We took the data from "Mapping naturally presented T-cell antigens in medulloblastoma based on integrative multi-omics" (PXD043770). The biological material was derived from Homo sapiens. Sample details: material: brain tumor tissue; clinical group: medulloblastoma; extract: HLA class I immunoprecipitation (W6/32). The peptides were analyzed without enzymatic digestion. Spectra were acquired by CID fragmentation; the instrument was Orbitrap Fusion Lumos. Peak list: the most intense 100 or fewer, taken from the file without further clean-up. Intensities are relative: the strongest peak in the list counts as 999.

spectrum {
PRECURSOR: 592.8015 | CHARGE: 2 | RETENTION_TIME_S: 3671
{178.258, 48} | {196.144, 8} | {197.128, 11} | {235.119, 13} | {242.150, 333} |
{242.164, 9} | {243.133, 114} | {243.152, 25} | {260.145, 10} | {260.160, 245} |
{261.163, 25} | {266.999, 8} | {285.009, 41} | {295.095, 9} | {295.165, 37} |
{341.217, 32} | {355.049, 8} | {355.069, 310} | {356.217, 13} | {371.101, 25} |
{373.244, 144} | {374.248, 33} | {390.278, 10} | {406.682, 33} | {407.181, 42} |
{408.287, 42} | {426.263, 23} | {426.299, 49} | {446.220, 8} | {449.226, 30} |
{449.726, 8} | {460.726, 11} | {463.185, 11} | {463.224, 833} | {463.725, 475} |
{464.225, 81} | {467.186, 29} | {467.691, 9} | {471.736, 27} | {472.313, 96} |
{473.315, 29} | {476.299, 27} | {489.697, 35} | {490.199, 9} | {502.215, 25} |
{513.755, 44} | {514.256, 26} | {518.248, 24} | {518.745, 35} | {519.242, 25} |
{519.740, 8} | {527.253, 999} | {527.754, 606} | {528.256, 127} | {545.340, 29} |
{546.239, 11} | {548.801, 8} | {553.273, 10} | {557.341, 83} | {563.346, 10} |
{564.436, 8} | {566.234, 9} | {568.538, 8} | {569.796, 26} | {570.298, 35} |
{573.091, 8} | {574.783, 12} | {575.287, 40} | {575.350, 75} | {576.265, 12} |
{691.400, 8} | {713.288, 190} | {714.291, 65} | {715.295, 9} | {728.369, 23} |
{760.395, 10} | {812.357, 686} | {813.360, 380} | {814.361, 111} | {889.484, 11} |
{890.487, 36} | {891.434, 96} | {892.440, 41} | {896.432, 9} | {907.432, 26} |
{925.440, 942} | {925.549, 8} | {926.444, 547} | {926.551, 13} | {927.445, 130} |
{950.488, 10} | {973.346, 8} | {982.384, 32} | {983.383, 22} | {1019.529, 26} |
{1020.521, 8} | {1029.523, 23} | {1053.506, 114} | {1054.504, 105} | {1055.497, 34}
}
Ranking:
- HPEYGEVIQL - almost certain, 99%
Monoisotopic mass: 1183.5873 Da
Backbone bonds with an ion: 5 of 9
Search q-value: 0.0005
Measured neutral mass: 1183.588 Da
Ion assignments: 260.160: y2, 373.244: y3, 472.313: y4, 950.488: y8, 235.119: b2, 713.288: b6, 812.357: b7, 406.682: b7++, 925.440: b8, 463.224: b8++, 1053.506: b9, 527.253: b9++, 242.150: y2-H2O, 243.133: y2-NH3, 356.217: y3-NH3, 1029.523: y9-H2O, 566.234: b5-H2O, 907.432: b8-H2O, 518.248: b9-H2O++, 518.745: b9-NH3++, 341.217: internal VIQ, 243.152: y2-H2O isotope, 261.163: y2 isotope, 374.248: y3 isotope, 463.725: b8++ isotope, 464.225: b8++ 2nd isotope, 473.315: y4 isotope, 519.242: b9-NH3++ isotope, 519.740: b9-NH3++ 2nd isotope, 527.754: b9++ isotope, 528.256: b9++ 2nd isotope, 714.291: b6 isotope, 715.295: b6 2nd isotope, 813.360: b7 isotope, 814.361: b7 2nd isotope, 926.444: b8 isotope, 927.445: b8 2nd isotope, 1054.504: b9 isotope